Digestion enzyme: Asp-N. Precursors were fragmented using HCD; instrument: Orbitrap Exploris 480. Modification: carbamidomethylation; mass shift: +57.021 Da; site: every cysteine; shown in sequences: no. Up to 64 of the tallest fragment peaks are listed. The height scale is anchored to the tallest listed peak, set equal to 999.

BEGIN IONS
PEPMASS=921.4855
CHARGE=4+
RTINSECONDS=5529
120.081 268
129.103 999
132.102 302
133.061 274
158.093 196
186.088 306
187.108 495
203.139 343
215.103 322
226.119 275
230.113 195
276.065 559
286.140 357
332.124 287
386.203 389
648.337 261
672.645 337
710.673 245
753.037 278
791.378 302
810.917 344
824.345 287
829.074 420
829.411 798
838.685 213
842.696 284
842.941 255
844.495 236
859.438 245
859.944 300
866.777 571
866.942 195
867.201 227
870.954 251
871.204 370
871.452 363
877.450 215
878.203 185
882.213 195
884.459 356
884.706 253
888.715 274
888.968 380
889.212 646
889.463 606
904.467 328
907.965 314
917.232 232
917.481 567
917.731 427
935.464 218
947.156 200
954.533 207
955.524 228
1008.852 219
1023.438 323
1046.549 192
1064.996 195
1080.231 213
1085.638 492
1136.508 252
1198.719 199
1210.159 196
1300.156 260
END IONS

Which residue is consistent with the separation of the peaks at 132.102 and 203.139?
The interval measures 71.037 and matches alanine (A), residue mass 71.037.

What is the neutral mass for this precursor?
Using (m/z − 1.00728) × 4, the mass is 3681.913 Da.

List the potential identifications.
#1 DCFCKIAAGIKNNSNGHQLKDLILQKGITQNAL	99%

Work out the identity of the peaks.
- 120.081: immonium F
- 132.102: y(1)
- 203.139: y(2)
- 276.065: b(2)
- 672.645: b(18) 3+
- 753.037: b(20) 3+
- 791.378: b(21) 3+
- 824.345: b(6)
- 829.074: b(22) 3+
- 829.411: b(22) 3+ isotope
- 844.495: y(8)
- 866.777: b(23) 3+
- 904.467: b(24) 3+
- 917.232: precursor-NH3 4+
- 917.481: precursor-NH3 4+ isotope
- 917.731: precursor-NH3 4+ 2nd isotope
- 947.156: b(25) 3+
- 954.533: y(9)-H2O
- 955.524: y(9)-NH3
- 1008.852: b(27) 3+
- 1023.438: b(9)
- 1046.549: b(28) 3+
- 1064.996: b(19) 2+
- 1080.231: b(29) 3+
- 1085.638: y(10)
- 1136.508: b(10)
- 1198.719: y(11)
- 1210.159: y(22) 2+

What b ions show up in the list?
b2, b6, b9, b10, b18, b19, b20, b21, b22, b23, b24, b25, b27, b28 and b29.

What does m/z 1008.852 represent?
At m/z 1008.852 the ion is b(27) 3+, which denotes the first 27 residues (DCFCKIAAGIKNNSNGHQLKDLILQKG), charge 3+.

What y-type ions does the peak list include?
y1, y2, y8, y10, y11 and y22.